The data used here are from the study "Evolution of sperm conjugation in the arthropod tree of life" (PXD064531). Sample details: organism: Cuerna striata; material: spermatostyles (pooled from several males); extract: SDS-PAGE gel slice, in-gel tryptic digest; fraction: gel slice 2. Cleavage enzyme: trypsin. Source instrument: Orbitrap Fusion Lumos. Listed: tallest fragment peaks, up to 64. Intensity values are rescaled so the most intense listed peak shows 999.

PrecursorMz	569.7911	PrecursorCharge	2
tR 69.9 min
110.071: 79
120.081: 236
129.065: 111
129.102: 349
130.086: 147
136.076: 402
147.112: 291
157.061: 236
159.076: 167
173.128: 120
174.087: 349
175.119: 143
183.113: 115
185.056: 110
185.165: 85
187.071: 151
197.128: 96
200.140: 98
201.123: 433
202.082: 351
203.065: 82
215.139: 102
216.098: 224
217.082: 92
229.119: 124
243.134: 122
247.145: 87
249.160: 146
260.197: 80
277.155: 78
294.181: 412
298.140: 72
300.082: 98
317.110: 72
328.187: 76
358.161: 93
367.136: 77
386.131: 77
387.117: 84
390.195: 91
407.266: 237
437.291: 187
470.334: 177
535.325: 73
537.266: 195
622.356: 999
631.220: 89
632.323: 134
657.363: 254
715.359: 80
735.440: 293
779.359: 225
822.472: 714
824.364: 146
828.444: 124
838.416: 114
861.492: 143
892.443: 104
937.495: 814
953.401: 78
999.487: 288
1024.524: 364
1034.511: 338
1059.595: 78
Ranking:
1. NSDSISQIFK, secure
Modifications: none; Elemental formula: C49H79N13O18; Calculated mass: 1137.5666 Da; Precursor mass error: +0.9 ppm; Intensity explained: 56%; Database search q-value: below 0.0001; Precursor neutral mass: 1137.568 Da
Peak annotations: y1+ = 147.112, y2+ = 294.181, y3+ = 407.266, y4+ = 535.325, y5+ = 622.356, y6+ = 735.440, y7+ = 822.472, y8+ = 937.495, y9+ = 1024.524, b2+ = 202.082, b3+ = 317.110, y1-H2O+ = 129.102, y1-NH3+ = 130.086, y2-NH3+ = 277.155, b2-NH3+ = 185.056, b3-NH3+ = 300.082, b4-H2O+ = 386.131, b4-NH3+ = 387.117, a2+ = 174.087, internal SI-CO = 173.128, internal SI-H2O = 183.113, internal SI = 201.123, internal SD = 203.065, internal SQ = 216.098, Imm-F = 120.081